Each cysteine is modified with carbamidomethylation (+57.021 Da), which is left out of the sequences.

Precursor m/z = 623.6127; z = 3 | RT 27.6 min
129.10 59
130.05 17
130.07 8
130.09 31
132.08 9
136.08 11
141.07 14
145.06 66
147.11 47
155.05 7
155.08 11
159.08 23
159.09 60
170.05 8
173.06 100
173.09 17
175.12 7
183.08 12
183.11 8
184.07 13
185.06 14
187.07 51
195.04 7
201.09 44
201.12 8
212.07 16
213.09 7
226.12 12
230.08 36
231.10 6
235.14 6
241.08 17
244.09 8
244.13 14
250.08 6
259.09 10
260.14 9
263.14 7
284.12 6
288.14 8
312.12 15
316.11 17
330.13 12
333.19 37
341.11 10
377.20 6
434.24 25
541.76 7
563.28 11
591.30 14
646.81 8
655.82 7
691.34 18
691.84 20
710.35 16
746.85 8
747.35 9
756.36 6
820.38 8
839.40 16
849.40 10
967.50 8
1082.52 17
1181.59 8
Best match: DGGEEAEVDKEFETWK, probability 99%
Modified residues: none
Chemical formula: C81H117N19O32
Calculated monoisotopic mass: 1867.8112 Da
Error: +2.7 ppm
Share of listed intensity explained: 83%
Cleavages seen: 13 of 15
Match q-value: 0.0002
Stretches of unproven order: D1-G2
What each peak is: 129.10 -> y1-H2O, 130.09 -> y1-NH3, 145.06 -> a2, 147.11 -> y1, 155.05 -> b2-H2O, 159.08 -> int. GE-CO, 159.09 -> immonium W, 173.06 -> b2, 173.09 -> int. EA-CO, 183.08 -> int. EA-H2O, 187.07 -> int. GE, 201.09 -> int. EA, 212.07 -> b3-H2O, 213.09 -> int. ET-H2O, 230.08 -> b3, 231.10 -> int. ET, 241.08 -> int. EE-H2O, 244.09 -> int. GGE, 244.13 -> int. DK, 259.09 -> int. EE, 260.14 -> int. TW-CO, 288.14 -> int. TW, 312.12 -> int. EEA-H2O, 316.11 -> int. GEE, 330.13 -> int. EEA, 333.19 -> y2, 341.11 -> b4-H2O, 434.24 -> y3, 541.76 -> y8²⁺, 563.28 -> y4, 591.30 -> y9²⁺, 646.81 -> y10-H2O²⁺, 655.82 -> y10²⁺, 691.34 -> y11²⁺, 691.84 -> y11²⁺ M+1, 710.35 -> y5, 746.85 -> y12-H2O²⁺, 747.35 -> y12-NH3²⁺, 820.38 -> y13²⁺, 839.40 -> y6, 967.50 -> y7, 1082.52 -> y8, 1181.59 -> y9

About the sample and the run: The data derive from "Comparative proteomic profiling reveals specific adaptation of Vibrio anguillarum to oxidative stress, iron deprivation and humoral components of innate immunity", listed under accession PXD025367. Proteins were digested with trypsin. The mass spectrometer used was Q Exactive, with HCD as the fragmentation method.